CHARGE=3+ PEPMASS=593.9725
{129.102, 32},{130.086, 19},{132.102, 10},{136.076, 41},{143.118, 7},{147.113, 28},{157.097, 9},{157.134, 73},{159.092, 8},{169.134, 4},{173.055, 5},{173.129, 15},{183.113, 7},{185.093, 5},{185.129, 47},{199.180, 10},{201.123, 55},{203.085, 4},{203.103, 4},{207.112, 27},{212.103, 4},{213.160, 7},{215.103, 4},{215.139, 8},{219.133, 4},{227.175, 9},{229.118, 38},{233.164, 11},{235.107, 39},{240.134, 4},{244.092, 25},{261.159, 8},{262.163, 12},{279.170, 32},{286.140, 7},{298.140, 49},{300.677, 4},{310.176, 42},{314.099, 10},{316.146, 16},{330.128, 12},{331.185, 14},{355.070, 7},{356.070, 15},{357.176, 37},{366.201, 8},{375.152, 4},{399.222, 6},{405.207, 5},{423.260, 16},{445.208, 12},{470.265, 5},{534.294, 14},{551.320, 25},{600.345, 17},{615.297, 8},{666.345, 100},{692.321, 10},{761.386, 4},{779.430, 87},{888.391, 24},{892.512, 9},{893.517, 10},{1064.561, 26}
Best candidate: ALVDDTTGDLLDQLYK - 99%
PTMs: none
Molecular formula: C78H126N18O29
Monoisotopic mass: 1778.8938 Da
Precursor mass error: +1.0 ppm
Share of listed intensity explained: 67%
Bonds covered: 11 of 15
Species: Nematostella vectensis
Stretches of unproven order: A1-L2, V3-D4, D5-T6, G8-D9
Ions assigned:
{129.102, 32} = y1-H2O,{130.086, 19} = y1-NH3,{132.102, 10} = ?,{136.076, 41} = imm(Y),{143.118, 7} = ?,{147.113, 28} = y1,{157.097, 9} = ?,{157.134, 73} = a2,{159.092, 8} = ?,{169.134, 4} = ?,{173.055, 5} = internal-GD,{173.129, 15} = ?,{183.113, 7} = ?,{185.093, 5} = internal-TT-H2O,{185.129, 47} = b2,{199.180, 10} = internal-LL-CO,{201.123, 55} = internal-DL-CO,{203.085, 4} = ?,{203.103, 4} = internal-TT,{207.112, 27} = ?,{212.103, 4} = ?,{213.160, 7} = internal-LV,{215.103, 4} = internal-VD,{215.139, 8} = ?,{219.133, 4} = ?,{227.175, 9} = internal-LL,{229.118, 38} = internal-DL,{233.164, 11} = ?,{235.107, 39} = ?,{240.134, 4} = ?,{244.092, 25} = internal-DQ,{261.159, 8} = ?,{262.163, 12} = ?,{279.170, 32} = ?,{286.140, 7} = internal-GDL,{298.140, 49} = ?,{300.677, 4} = ?,{310.176, 42} = y2,{314.099, 10} = ?,{316.146, 16} = ?,{330.128, 12} = internal-VDD,{331.185, 14} = ?,{355.070, 7} = ?,{356.070, 15} = ?,{357.176, 37} = internal-LDQ,{366.201, 8} = ?,{375.152, 4} = internal-DTTG,{399.222, 6} = b4,{405.207, 5} = ?,{423.260, 16} = y3,{445.208, 12} = ?,{470.265, 5} = ?,{534.294, 14} = y4-NH3,{551.320, 25} = y4,{600.345, 17} = ?,{615.297, 8} = b6,{666.345, 100} = y5,{692.321, 10} = ?,{761.386, 4} = ?,{779.430, 87} = y6,{888.391, 24} = b9,{892.512, 9} = y7,{893.517, 10} = ?,{1064.561, 26} = y9

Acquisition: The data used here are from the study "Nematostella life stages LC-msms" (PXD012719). The sample was prepared from Nematostella vectensis. The protease used was trypsin. Analysis was carried out on Q Exactive. Charge deconvolution was applied to those fragments whose charge was readable.